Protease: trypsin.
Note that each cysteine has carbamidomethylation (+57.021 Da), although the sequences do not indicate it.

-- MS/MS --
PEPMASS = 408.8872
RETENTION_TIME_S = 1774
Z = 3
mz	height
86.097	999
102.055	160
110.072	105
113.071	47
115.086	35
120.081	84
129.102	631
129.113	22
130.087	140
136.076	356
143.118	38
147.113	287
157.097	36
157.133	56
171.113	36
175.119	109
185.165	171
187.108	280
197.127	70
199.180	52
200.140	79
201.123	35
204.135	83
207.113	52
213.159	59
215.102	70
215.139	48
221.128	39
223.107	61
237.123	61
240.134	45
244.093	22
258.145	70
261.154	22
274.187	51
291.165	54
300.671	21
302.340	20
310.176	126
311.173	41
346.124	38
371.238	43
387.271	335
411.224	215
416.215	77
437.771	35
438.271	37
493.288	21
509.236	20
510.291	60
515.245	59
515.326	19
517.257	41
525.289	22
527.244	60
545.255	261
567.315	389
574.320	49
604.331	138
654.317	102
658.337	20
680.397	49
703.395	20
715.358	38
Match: KASEELGVTYK (very high)
Molecular formula: C54H89N13O19; Order not fixed by the main ion series: K1-A2, S3-E4
What each peak is:
L/I immonium	86.097
E immonium	102.055
y1-18	129.102
y1-17	130.087
Y immonium	136.076
internal-LG-28	143.118
y1	147.113
internal-GV	157.097
internal-LG	171.113
b2	200.140
internal-VT	201.123
internal-GVT-18	240.134
internal-GVT	258.145
y2	310.176
internal-SEE	346.124
y3	411.224
b4	416.215
y4	510.291
b5-18	527.244
b5	545.255
y5	567.315
b6	658.337
y6	680.397
b7	715.358